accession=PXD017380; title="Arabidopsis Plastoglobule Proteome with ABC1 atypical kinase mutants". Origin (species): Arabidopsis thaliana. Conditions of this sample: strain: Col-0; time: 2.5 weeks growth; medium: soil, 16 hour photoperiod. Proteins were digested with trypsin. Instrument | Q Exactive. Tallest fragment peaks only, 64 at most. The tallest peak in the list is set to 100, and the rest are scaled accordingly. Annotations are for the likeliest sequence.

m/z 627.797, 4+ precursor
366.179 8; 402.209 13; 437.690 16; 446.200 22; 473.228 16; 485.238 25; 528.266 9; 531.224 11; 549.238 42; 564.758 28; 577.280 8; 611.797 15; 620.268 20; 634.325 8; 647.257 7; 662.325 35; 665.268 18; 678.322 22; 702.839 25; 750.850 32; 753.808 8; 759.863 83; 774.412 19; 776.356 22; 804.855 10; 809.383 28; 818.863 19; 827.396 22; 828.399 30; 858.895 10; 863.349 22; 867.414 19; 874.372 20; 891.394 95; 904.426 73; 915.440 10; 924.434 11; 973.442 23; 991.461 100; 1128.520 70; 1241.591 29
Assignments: 437.69 b8-NH3++; 446.20 b8++; 473.23 y4-NH3+; 485.24 b5-CH4SO+; 531.22 b5-H2O+; 549.24 b5+; 564.76 y10++; 577.28 y5+; 611.80 p-CH4SO++++; 634.33 a6+; 662.33 b6+; 678.32 y6+; 702.84 y12++; 750.85 b13-NH3++; 759.86 y13++; 776.36 b7+; 809.38 y14++; 827.40 b8-CH4SO+; 874.37 b8-NH3+; 891.39 b8+; 904.43 y8+; 973.44 b9-NH3+; 991.46 y9+; 1128.52 y10+; 1241.59 y11+
Plausible peptides:
* KGESM(ox)LNDVNYLHSPETSEDVK - 99%
Mods: oxidation on M5 | Elemental formula: C105H166N28O41S | Explained intensity: 79% | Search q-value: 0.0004